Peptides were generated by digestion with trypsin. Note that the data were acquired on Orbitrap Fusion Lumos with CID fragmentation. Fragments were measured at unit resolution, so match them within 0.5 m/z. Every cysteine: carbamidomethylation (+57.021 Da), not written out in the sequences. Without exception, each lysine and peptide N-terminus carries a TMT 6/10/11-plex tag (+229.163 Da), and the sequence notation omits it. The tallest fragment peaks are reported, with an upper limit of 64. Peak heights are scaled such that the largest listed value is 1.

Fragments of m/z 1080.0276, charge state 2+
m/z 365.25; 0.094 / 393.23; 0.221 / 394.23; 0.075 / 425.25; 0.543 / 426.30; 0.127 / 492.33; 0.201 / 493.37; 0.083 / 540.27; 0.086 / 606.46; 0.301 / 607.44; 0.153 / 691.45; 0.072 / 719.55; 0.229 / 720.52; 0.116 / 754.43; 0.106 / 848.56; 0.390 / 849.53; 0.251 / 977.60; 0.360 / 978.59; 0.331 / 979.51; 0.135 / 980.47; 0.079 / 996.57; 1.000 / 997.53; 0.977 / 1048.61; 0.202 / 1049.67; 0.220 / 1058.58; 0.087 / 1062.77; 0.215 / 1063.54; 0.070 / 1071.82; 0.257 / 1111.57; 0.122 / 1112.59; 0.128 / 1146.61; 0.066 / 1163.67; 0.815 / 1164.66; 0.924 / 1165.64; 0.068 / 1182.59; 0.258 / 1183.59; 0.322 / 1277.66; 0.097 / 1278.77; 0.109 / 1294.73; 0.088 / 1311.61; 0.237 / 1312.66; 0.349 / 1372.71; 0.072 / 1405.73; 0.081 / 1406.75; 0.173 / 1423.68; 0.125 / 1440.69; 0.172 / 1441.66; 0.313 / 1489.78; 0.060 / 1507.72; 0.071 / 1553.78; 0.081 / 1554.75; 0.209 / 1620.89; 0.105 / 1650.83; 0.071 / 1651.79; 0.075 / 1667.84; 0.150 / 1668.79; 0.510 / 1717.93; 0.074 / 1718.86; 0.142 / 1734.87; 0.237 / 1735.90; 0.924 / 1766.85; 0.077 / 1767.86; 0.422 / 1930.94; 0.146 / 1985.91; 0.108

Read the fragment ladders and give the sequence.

The precursor sits at m/z 1080.0276 with charge 2+, so the neutral mass is 2158.041 Da.

Start at 19.018 (water plus a proton) and follow the y series from the C-terminus:
y 425.25: +406.23 = an unresolved gap
y 540.27: +115.02 = D
y 754.43: +214.16 = a gap that may be D + V, or L/I + T (this step gives no order)
y 996.57: +242.14 = a gap that may be E + L/I, or N + Q (this step gives no order)
y 1111.57: +115.00 = D
y 1182.59: +71.02 = A
y 1311.61: +129.02 = E
y 1440.69: +129.08 = E
y 1553.78: +113.09 = L/I
y 1667.84: +114.06 = N
y 1766.85: +99.01 = V
MH+ - last y ion: 392.20 = Y with the terminal +229.16

b series (read from the N-terminus; start 1.007, a proton):
b1 393.23: +392.22 = Y with the terminal +229.16
b2 492.33: +99.10 = V
b3 606.46: +114.13 = N
b4 719.55: +113.09 = L/I
b5 848.56: +129.01 = E
b6 977.60: +129.04 = E
b7 1048.61: +71.01 = A
b8 1163.67: +115.06 = D
b9 1277.66: +113.99 = N
b10 1405.73: +128.07 = Q
b 1734.87: +329.14 = an unresolved gap
End of the b ladder to MH+ - H2O: 406.17 = an unresolved gap

Reading, N- to C-terminus: YVNLEEADNQ[214.16 Da]D[406.23 Da] (unresolved stretches are given as masses). Mass does not tell L from I, so L stands for either.

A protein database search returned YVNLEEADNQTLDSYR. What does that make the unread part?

The gap of 214.16 is TL, calculated 214.132.
The gap of 406.23 is SYR, calculated 406.196.
Total: 2158.038 Da calculated, 2158.041 Da from the precursor.

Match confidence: secure
Matched peaks: y3 425.25, y4 540.27, y6 754.43, y8 996.57, y9 1111.57, y10 1182.59, y11 1311.61, y12 1440.69, y13 1553.78, y14 1667.84, y15 1766.85, b1 393.23, b2 492.33, b3 606.46, b4 719.55, b5 848.56, b6 977.60, b7 1048.61, b8 1163.67, b9 1277.66, b10 1405.73, b13 1734.87, y11-NH3 1294.73, y12-NH3 1423.68, y14-NH3 1650.83, b8-NH3 1146.61, b11-NH3 1489.78, b13-NH3 1717.93, a1 365.25, a4 691.45, b1 isotope 394.23, y3 isotope 426.30, b2 isotope 493.37, b3 isotope 607.44, b4 isotope 720.52, b5 isotope 849.53, y14-NH3 isotope 1651.79